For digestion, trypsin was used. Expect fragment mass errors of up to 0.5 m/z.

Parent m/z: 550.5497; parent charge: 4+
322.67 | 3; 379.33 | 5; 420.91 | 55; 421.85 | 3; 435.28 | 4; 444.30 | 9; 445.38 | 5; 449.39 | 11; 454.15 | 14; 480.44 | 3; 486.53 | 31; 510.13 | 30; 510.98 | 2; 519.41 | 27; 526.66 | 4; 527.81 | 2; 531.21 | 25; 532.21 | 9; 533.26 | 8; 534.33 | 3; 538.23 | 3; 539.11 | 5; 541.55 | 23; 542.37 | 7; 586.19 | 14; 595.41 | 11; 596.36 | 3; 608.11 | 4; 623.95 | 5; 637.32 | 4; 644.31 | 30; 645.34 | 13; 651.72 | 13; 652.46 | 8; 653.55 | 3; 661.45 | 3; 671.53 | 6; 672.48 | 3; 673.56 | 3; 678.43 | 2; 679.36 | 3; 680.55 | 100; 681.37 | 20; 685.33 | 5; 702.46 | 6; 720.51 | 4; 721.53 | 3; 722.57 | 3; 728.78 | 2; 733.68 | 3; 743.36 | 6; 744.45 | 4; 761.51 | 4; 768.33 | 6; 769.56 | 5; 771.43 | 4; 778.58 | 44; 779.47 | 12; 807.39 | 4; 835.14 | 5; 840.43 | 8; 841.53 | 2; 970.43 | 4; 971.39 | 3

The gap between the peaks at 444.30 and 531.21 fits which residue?
Taking the difference yields 86.91, in agreement with serine (S), residue mass 87.03.

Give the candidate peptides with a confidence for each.
LKVNAGHEPGADLGPVISPEAK, probability 0.99

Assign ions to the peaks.
420.91 -> y8++, 444.30 -> y4, 449.39 -> y9++, 454.15 -> b14+++, 486.53 -> b15+++, 519.41 -> b16+++, 531.21 -> y5, 532.21 -> y5 isotope, 586.19 -> b18+++ or b12-H2O++, 595.41 -> b12++, 644.31 -> y6, 645.34 -> y6 isotope, 651.72 -> b13++, 680.55 -> b14++, 743.36 -> y7, 778.58 -> b16++, 840.43 -> y8, 841.53 -> y8 isotope

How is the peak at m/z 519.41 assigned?
m/z 519.41 represents b16+++, namely the first 16 residues (LKVNAGHEPGADLGPV), charge 3+.

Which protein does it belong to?
methylmalonate-semialdehyde dehydrogenase (CoA acylating) (CGI_10016140, K1R252), residues 334 to 355; the same sequence is also encoded elsewhere (other genes: 4).

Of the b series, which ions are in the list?
b12, b13, b14, b15 and b16.